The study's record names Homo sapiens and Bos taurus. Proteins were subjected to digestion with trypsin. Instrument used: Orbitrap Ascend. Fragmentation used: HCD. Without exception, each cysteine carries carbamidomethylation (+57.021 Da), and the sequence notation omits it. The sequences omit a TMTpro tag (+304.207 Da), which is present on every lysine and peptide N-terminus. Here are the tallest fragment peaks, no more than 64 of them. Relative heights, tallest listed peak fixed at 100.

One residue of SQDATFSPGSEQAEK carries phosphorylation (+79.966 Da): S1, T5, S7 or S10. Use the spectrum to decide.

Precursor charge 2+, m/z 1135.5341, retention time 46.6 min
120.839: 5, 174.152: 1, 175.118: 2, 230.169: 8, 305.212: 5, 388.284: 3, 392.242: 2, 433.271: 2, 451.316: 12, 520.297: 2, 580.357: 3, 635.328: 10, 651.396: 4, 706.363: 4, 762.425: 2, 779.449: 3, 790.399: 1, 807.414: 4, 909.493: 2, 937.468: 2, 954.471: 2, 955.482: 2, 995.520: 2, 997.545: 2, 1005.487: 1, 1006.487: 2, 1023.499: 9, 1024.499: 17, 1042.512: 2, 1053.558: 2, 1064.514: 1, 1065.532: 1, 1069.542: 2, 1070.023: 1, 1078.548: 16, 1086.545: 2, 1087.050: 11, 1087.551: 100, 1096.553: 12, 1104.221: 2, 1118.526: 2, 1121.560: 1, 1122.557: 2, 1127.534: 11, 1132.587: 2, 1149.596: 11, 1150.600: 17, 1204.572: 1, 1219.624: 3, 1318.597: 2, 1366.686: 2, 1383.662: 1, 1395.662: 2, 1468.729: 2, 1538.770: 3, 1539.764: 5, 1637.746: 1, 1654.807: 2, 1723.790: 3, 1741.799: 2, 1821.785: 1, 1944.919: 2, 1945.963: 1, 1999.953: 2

The ion evidence from b5 at 807.414 and b6 at 954.471 matches a modified S7 and not a modification on T5. Ion(s) y6 at 995.520 and y8 at 1149.596: match for S7, no match for S10. The site that agrees with b3 at 635.328, b4 at 706.363 and b5 at 807.414 is S7 and not S1. The peptide is SQDATFS(+79.97)PGSEQAEK; the site is S7.

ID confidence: confident
Assigned peaks: 451.316 [y1] | 580.357 [y2] | 651.396 [y3] | 779.449 [y4] | 995.520 [y6] | 1149.596 [y8] | 392.242 [b1] | 520.297 [b2] | 635.328 [b3] | 706.363 [b4] | 807.414 [b5] | 954.471 [b6] | 762.425 [y4-NH3] | 1132.587 [y8-NH3] | 1023.499 [b7-H3PO4] | 1086.545 [precursor-H3PO4++] | 305.212 [whole tag]